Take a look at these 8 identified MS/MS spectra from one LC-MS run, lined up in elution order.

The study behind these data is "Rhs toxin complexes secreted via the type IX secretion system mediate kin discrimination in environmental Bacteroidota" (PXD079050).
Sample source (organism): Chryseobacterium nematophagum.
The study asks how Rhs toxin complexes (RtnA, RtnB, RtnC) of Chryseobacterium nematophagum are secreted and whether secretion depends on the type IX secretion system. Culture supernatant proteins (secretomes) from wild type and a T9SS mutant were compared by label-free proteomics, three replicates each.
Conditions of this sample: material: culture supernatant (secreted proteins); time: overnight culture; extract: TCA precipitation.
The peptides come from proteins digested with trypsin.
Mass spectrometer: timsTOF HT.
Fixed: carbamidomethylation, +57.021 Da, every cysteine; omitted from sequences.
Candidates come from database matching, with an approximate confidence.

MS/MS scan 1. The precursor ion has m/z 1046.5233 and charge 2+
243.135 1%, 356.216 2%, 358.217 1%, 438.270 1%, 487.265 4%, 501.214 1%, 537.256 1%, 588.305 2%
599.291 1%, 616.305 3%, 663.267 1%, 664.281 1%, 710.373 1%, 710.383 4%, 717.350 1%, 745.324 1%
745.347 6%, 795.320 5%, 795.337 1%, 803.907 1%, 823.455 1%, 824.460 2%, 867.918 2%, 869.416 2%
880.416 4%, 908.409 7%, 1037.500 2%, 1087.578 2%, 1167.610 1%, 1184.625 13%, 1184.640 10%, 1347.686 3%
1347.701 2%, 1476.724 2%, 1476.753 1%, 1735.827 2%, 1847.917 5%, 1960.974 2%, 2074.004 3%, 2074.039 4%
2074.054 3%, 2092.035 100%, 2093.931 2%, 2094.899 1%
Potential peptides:
#1 MLLEEEYPTYLNASYKK, probability 99%
PTMs: none | Calculated mass: 2091.0234 Da
Identified fragments:
243.135 1% "unassigned", 356.216 2% "int(LLE)", 358.217 1% "b3", 438.270 1% "y3", 487.265 4% "b4", 501.214 1% "unassigned", 537.256 1% "unassigned", 588.305 2% "a5"
599.291 1% "unassigned", 616.305 3% "b5", 663.267 1% "unassigned", 664.281 1% "unassigned", 710.373 1% "unassigned", 710.383 4% "y6", 717.350 1% "a6", 745.324 1% "unassigned"
745.347 6% "b6", 795.320 5% "unassigned", 795.337 1% "unassigned", 803.907 1% "unassigned", 823.455 1% "y7", 824.460 2% "unassigned", 867.918 2% "y14++", 869.416 2% "unassigned"
880.416 4% "a7", 908.409 7% "b7", 1037.500 2% "prec-H2O++", 1087.578 2% "y9", 1167.610 1% "y10-NH3", 1184.625 13% "y10", 1184.640 10% "unassigned", 1347.686 3% "unassigned"
1347.701 2% "y11", 1476.724 2% "y12", 1476.753 1% "unassigned", 1735.827 2% "unassigned", 1847.917 5% "y15", 1960.974 2% "y16", 2074.004 3% "unassigned", 2074.039 4% "unassigned"
2074.054 3% "unassigned", 2092.035 100% "prec", 2093.931 2% "unassigned", 2094.899 1% "unassigned"

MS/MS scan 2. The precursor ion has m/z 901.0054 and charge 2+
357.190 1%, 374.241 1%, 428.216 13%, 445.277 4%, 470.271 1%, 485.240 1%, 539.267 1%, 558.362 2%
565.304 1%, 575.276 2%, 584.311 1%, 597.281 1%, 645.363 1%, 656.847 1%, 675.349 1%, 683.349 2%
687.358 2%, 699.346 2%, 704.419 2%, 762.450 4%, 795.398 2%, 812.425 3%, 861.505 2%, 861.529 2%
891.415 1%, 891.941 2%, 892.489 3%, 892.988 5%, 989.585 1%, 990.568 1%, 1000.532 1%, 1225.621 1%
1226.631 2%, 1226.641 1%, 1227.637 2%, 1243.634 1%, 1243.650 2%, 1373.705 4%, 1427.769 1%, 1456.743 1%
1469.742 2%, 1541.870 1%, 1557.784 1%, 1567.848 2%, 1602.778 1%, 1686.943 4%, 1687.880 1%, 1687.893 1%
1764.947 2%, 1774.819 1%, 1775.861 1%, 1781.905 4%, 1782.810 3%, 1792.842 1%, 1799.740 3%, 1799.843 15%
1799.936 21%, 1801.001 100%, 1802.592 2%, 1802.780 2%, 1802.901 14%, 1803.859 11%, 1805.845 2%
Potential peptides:
#1 NKNLNDIQVGFIALNK, probability 90%
PTMs: none | Calculated mass: 1799.9894 Da
Identified fragments:
357.190 1% "b3", 374.241 1% "y3", 428.216 13% "unassigned", 445.277 4% "y4", 470.271 1% "b4", 485.240 1% "unassigned", 539.267 1% "unassigned", 558.362 2% "y5"
565.304 1% "unassigned", 575.276 2% "unassigned", 584.311 1% "b5", 597.281 1% "unassigned", 645.363 1% "unassigned", 656.847 1% "unassigned", 675.349 1% "unassigned", 683.349 2% "unassigned"
687.358 2% "unassigned", 699.346 2% "b6", 704.419 2% "unassigned", 762.450 4% "y7", 795.398 2% "b7-NH3", 812.425 3% "b7", 861.505 2% "unassigned", 861.529 2% "y8"
891.415 1% "unassigned", 891.941 2% "unassigned", 892.489 3% "prec-NH3++", 892.988 5% "prec-NH3++ iso1", 989.585 1% "y9", 990.568 1% "unassigned", 1000.532 1% "unassigned", 1225.621 1% "b11-H2O"
1226.631 2% "b11-NH3", 1226.641 1% "unassigned", 1227.637 2% "b11-NH3 iso1", 1243.634 1% "unassigned", 1243.650 2% "b11", 1373.705 4% "unassigned", 1427.769 1% "b13", 1456.743 1% "unassigned"
1469.742 2% "unassigned", 1541.870 1% "unassigned", 1557.784 1% "unassigned", 1567.848 2% "unassigned", 1602.778 1% "unassigned", 1686.943 4% "y15", 1687.880 1% "unassigned", 1687.893 1% "unassigned"
1764.947 2% "unassigned", 1774.819 1% "unassigned", 1775.861 1% "unassigned", 1781.905 4% "unassigned", 1782.810 3% "unassigned", 1792.842 1% "unassigned", 1799.740 3% "unassigned", 1799.843 15% "unassigned"
1799.936 21% "unassigned", 1801.001 100% "prec", 1802.592 2% "unassigned", 1802.780 2% "unassigned", 1802.901 14% "unassigned", 1803.859 11% "unassigned", 1805.845 2% "unassigned"

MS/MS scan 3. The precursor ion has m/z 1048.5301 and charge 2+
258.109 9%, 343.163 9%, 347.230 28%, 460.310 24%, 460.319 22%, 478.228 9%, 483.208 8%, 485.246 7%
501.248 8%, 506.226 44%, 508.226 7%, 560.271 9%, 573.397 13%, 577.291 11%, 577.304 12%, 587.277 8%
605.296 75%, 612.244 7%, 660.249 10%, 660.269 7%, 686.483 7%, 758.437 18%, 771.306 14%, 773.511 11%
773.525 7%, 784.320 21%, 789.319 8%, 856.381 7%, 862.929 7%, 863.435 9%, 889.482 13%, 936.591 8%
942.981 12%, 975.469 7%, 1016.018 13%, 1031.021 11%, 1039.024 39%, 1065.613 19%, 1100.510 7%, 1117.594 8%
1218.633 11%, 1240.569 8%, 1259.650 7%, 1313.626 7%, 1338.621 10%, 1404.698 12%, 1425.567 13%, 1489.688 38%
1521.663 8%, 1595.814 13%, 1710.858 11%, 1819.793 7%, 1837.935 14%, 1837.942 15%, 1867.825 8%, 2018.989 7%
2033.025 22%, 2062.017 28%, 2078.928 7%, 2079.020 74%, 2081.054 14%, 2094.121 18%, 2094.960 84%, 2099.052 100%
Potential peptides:
#1 QEIECQNQEYSLLLSIK with an M+1 precursor, probability 90%
PTMs: only the fixed ones | Calculated mass: 2094.0303 Da
Identified fragments:
258.109 9% "b2", 343.163 9% "unassigned", 347.230 28% "y3", 460.310 24% "y4", 460.319 22% "unassigned", 478.228 9% "unassigned", 483.208 8% "b4-NH3", 485.246 7% "unassigned"
501.248 8% "unassigned", 506.226 44% "unassigned", 508.226 7% "unassigned", 560.271 9% "unassigned", 573.397 13% "y5", 577.291 11% "unassigned", 577.304 12% "unassigned", 587.277 8% "unassigned"
605.296 75% "unassigned", 612.244 7% "unassigned", 660.249 10% "unassigned", 660.269 7% "b5", 686.483 7% "y6", 758.437 18% "unassigned", 771.306 14% "b6-NH3", 773.511 11% "y7"
773.525 7% "unassigned", 784.320 21% "unassigned", 789.319 8% "unassigned", 856.381 7% "unassigned", 862.929 7% "y14++", 863.435 9% "y14++ iso1", 889.482 13% "unassigned", 936.591 8% "unassigned"
942.981 12% "unassigned", 975.469 7% "y16-NH3++", 1016.018 13% "unassigned", 1031.021 11% "unassigned", 1039.024 39% "prec-H2O++", 1065.613 19% "y9", 1100.510 7% "unassigned", 1117.594 8% "unassigned"
1218.633 11% "unassigned", 1240.569 8% "unassigned", 1259.650 7% "unassigned", 1313.626 7% "unassigned", 1338.621 10% "unassigned", 1404.698 12% "unassigned", 1425.567 13% "unassigned", 1489.688 38% "unassigned"
1521.663 8% "unassigned", 1595.814 13% "y13", 1710.858 11% "unassigned", 1819.793 7% "unassigned", 1837.935 14% "y15", 1837.942 15% "unassigned", 1867.825 8% "unassigned", 2018.989 7% "unassigned"
2033.025 22% "unassigned", 2062.017 28% "unassigned", 2078.928 7% "unassigned", 2079.020 74% "unassigned", 2081.054 14% "unassigned", 2094.121 18% "unassigned", 2094.960 84% "unassigned", 2099.052 100% "unassigned"

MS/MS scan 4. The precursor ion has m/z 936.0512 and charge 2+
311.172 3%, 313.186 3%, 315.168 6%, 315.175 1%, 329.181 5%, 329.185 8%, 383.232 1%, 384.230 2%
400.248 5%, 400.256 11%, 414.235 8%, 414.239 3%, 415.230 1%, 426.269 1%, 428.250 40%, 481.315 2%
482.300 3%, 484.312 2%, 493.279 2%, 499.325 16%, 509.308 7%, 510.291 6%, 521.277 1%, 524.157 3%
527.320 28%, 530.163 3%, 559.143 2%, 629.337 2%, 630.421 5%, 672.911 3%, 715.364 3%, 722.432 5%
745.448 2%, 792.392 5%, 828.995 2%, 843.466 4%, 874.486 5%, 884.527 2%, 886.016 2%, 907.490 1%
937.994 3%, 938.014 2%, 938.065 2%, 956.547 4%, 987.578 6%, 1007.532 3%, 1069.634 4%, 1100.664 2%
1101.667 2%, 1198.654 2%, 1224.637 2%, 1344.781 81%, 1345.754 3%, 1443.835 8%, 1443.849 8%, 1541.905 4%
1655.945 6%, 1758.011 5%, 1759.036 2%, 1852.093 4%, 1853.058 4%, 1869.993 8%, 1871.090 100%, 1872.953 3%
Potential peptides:
#1 LTNVVPFLLEDKLIEK, probability 99%
PTMs: none | Calculated mass: 1870.0816 Da
Identified fragments:
311.172 3% "b3-H2O", 313.186 3% "int(NVV)", 315.168 6% "int(TNV)", 315.175 1% "unassigned", 329.181 5% "b3", 329.185 8% "unassigned", 383.232 1% "unassigned", 384.230 2% "unassigned"
400.248 5% "unassigned", 400.256 11% "a4", 414.235 8% "int(TNVV)", 414.239 3% "unassigned", 415.230 1% "unassigned", 426.269 1% "unassigned", 428.250 40% "b4", 481.315 2% "unassigned"
482.300 3% "unassigned", 484.312 2% "y4-H2O", 493.279 2% "unassigned", 499.325 16% "a5", 509.308 7% "b5-H2O", 510.291 6% "b5-NH3", 521.277 1% "unassigned", 524.157 3% "unassigned"
527.320 28% "b5", 530.163 3% "unassigned", 559.143 2% "unassigned", 629.337 2% "unassigned", 630.421 5% "y5", 672.911 3% "unassigned", 715.364 3% "int(PFLLED)", 722.432 5% "y12++"
745.448 2% "y6", 792.392 5% "unassigned", 828.995 2% "y14++", 843.466 4% "unassigned", 874.486 5% "y7", 884.527 2% "b8", 886.016 2% "unassigned", 907.490 1% "unassigned"
937.994 3% "unassigned", 938.014 2% "unassigned", 938.065 2% "unassigned", 956.547 4% "unassigned", 987.578 6% "y8", 1007.532 3% "unassigned", 1069.634 4% "unassigned", 1100.664 2% "y9"
1101.667 2% "y9 iso1", 1198.654 2% "unassigned", 1224.637 2% "unassigned", 1344.781 81% "y11", 1345.754 3% "unassigned", 1443.835 8% "unassigned", 1443.849 8% "y12", 1541.905 4% "unassigned"
1655.945 6% "unassigned", 1758.011 5% "y15", 1759.036 2% "unassigned", 1852.093 4% "unassigned", 1853.058 4% "unassigned", 1869.993 8% "unassigned", 1871.090 100% "prec", 1872.953 3% "unassigned"

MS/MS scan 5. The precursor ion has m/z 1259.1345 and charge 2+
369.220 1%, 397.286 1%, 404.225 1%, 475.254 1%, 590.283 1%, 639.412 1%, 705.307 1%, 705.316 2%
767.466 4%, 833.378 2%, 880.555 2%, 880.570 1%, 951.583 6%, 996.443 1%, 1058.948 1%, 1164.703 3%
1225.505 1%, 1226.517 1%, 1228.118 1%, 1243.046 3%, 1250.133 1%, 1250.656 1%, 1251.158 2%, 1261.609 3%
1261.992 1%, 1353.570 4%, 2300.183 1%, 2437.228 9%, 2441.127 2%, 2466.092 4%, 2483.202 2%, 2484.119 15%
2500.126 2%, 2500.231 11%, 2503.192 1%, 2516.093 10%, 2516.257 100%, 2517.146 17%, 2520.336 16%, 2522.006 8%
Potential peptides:
#1 ALLVLQEIANVQNDYQDDAQTR, probability 90%
PTMs: none | Calculated mass: 2516.2507 Da
Identified fragments:
369.220 1% "unassigned", 397.286 1% "b4", 404.225 1% "y3", 475.254 1% "y4", 590.283 1% "y5", 639.412 1% "unassigned", 705.307 1% "unassigned", 705.316 2% "y6"
767.466 4% "b7", 833.378 2% "y7", 880.555 2% "b8", 880.570 1% "unassigned", 951.583 6% "b9", 996.443 1% "y8", 1058.948 1% "unassigned", 1164.703 3% "b11"
1225.505 1% "y10", 1226.517 1% "y10 iso1", 1228.118 1% "unassigned", 1243.046 3% "unassigned", 1250.133 1% "prec-H2O++", 1250.656 1% "unassigned", 1251.158 2% "unassigned", 1261.609 3% "unassigned"
1261.992 1% "unassigned", 1353.570 4% "y11", 2300.183 1% "unassigned", 2437.228 9% "unassigned", 2441.127 2% "unassigned", 2466.092 4% "unassigned", 2483.202 2% "unassigned", 2484.119 15% "unassigned"
2500.126 2% "unassigned", 2500.231 11% "unassigned", 2503.192 1% "unassigned", 2516.093 10% "unassigned", 2516.257 100% "unassigned", 2517.146 17% "unassigned", 2520.336 16% "unassigned", 2522.006 8% "unassigned"

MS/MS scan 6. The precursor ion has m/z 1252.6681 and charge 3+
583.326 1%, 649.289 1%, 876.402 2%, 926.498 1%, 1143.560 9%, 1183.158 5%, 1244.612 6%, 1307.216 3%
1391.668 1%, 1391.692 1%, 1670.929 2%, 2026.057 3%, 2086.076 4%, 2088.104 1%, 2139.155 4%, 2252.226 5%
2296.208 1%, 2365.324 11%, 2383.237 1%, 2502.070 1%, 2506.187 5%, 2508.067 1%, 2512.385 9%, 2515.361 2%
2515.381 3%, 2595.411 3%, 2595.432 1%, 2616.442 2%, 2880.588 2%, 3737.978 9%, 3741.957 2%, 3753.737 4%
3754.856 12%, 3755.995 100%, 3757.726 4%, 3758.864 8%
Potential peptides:
#1 IALSHPNVIGGVSQSPIPEEILLFTPGINLADSGDGK, probability 90%
PTMs: none | Calculated mass: 3754.9782 Da
Identified fragments:
583.326 1% "unassigned", 649.289 1% "y7", 876.402 2% "y9", 926.498 1% "unassigned", 1143.560 9% "y12", 1183.158 5% "b23++", 1244.612 6% "y13", 1307.216 3% "b25++"
1391.668 1% "unassigned", 1391.692 1% "y14", 1670.929 2% "b17", 2026.057 3% "b20", 2086.076 4% "y20", 2088.104 1% "unassigned", 2139.155 4% "b21", 2252.226 5% "b22"
2296.208 1% "y22", 2365.324 11% "b23", 2383.237 1% "y23", 2502.070 1% "unassigned", 2506.187 5% "unassigned", 2508.067 1% "unassigned", 2512.385 9% "b24", 2515.361 2% "unassigned"
2515.381 3% "unassigned", 2595.411 3% "b25-H2O", 2595.432 1% "unassigned", 2616.442 2% "unassigned", 2880.588 2% "b28", 3737.978 9% "unassigned", 3741.957 2% "unassigned", 3753.737 4% "unassigned"
3754.856 12% "unassigned", 3755.995 100% "prec", 3757.726 4% "unassigned", 3758.864 8% "unassigned"

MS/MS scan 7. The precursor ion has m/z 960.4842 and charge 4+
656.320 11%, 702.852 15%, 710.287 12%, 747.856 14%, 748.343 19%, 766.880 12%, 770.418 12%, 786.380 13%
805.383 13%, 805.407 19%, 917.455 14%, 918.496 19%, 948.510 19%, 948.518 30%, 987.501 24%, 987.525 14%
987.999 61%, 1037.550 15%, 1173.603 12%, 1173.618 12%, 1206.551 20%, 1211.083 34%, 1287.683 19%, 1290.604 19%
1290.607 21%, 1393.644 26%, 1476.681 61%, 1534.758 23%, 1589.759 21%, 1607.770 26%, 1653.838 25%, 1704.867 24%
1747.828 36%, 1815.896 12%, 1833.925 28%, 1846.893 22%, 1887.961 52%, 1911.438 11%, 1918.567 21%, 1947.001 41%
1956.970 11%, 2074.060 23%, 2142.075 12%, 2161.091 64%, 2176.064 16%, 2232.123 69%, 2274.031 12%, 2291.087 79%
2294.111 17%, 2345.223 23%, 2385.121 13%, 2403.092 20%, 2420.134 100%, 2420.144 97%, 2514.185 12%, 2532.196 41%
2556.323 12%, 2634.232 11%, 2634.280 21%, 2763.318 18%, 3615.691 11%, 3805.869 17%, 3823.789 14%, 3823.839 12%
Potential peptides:
#1 DFNEGFKDALQQTLASVSFSNPIAMTHLAETAEKK, probability 90%
PTMs: none | Calculated mass: 3837.8884 Da
Identified fragments:
656.320 11% "unassigned", 702.852 15% "unassigned", 710.287 12% "b6", 747.856 14% "b13++", 748.343 19% "unassigned", 766.880 12% "unassigned", 770.418 12% "y14++", 786.380 13% "unassigned"
805.383 13% "unassigned", 805.407 19% "unassigned", 917.455 14% "unassigned", 918.496 19% "unassigned", 948.510 19% "unassigned", 948.518 30% "unassigned", 987.501 24% "unassigned", 987.525 14% "unassigned"
987.999 61% "y18++", 1037.550 15% "y19++", 1173.603 12% "unassigned", 1173.618 12% "unassigned", 1206.551 20% "unassigned", 1211.083 34% "unassigned", 1287.683 19% "y24++", 1290.604 19% "unassigned"
1290.607 21% "unassigned", 1393.644 26% "b12", 1476.681 61% "b13-H2O", 1534.758 23% "unassigned", 1589.759 21% "b14-H2O", 1607.770 26% "b14", 1653.838 25% "y15", 1704.867 24% "unassigned"
1747.828 36% "b16-H2O", 1815.896 12% "unassigned", 1833.925 28% "unassigned", 1846.893 22% "b34++", 1887.961 52% "y17", 1911.438 11% "unassigned", 1918.567 21% "unassigned", 1947.001 41% "unassigned"
1956.970 11% "y18-H2O", 2074.060 23% "y19", 2142.075 12% "unassigned", 2161.091 64% "y20", 2176.064 16% "unassigned", 2232.123 69% "y21", 2274.031 12% "unassigned", 2291.087 79% "unassigned"
2294.111 17% "unassigned", 2345.223 23% "y22", 2385.121 13% "unassigned", 2403.092 20% "unassigned", 2420.134 100% "unassigned", 2420.144 97% "unassigned", 2514.185 12% "unassigned", 2532.196 41% "unassigned"
2556.323 12% "y24-H2O", 2634.232 11% "unassigned", 2634.280 21% "unassigned", 2763.318 18% "unassigned", 3615.691 11% "unassigned", 3805.869 17% "unassigned", 3823.789 14% "unassigned", 3823.839 12% "unassigned"

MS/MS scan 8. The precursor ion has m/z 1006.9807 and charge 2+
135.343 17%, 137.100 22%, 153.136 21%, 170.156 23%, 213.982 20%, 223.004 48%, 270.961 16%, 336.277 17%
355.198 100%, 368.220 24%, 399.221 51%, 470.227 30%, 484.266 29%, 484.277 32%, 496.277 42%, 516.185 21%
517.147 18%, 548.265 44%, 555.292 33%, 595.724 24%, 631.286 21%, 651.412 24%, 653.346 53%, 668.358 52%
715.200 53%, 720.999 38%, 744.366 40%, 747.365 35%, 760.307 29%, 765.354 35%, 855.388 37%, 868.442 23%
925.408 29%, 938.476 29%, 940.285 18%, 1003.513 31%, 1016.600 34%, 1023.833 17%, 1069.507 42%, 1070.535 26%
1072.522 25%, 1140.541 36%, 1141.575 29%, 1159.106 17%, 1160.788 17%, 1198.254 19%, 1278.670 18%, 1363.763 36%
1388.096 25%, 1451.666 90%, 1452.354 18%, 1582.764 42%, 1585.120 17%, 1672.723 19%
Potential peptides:
#1 GLEMLAEEAMADVSFMLR, probability 90%
PTMs: none | Calculated mass: 2011.9417 Da
Identified fragments:
135.343 17% "unassigned", 137.100 22% "unassigned", 153.136 21% "unassigned", 170.156 23% "unassigned", 213.982 20% "unassigned", 223.004 48% "unassigned", 270.961 16% "unassigned", 336.277 17% "unassigned"
355.198 100% "unassigned", 368.220 24% "unassigned", 399.221 51% "unassigned", 470.227 30% "unassigned", 484.266 29% "unassigned", 484.277 32% "unassigned", 496.277 42% "unassigned", 516.185 21% "unassigned"
517.147 18% "unassigned", 548.265 44% "unassigned", 555.292 33% "unassigned", 595.724 24% "unassigned", 631.286 21% "unassigned", 651.412 24% "unassigned", 653.346 53% "y5", 668.358 52% "unassigned"
715.200 53% "unassigned", 720.999 38% "unassigned", 744.366 40% "b7", 747.365 35% "unassigned", 760.307 29% "unassigned", 765.354 35% "unassigned", 855.388 37% "b8-H2O", 868.442 23% "unassigned"
925.408 29% "unassigned", 938.476 29% "y8", 940.285 18% "unassigned", 1003.513 31% "unassigned", 1016.600 34% "unassigned", 1023.833 17% "unassigned", 1069.507 42% "y9", 1070.535 26% "unassigned"
1072.522 25% "unassigned", 1140.541 36% "y10", 1141.575 29% "unassigned", 1159.106 17% "unassigned", 1160.788 17% "unassigned", 1198.254 19% "unassigned", 1278.670 18% "unassigned", 1363.763 36% "unassigned"
1388.096 25% "unassigned", 1451.666 90% "y13-H2O", 1452.354 18% "unassigned", 1582.764 42% "y14", 1585.120 17% "unassigned", 1672.723 19% "unassigned"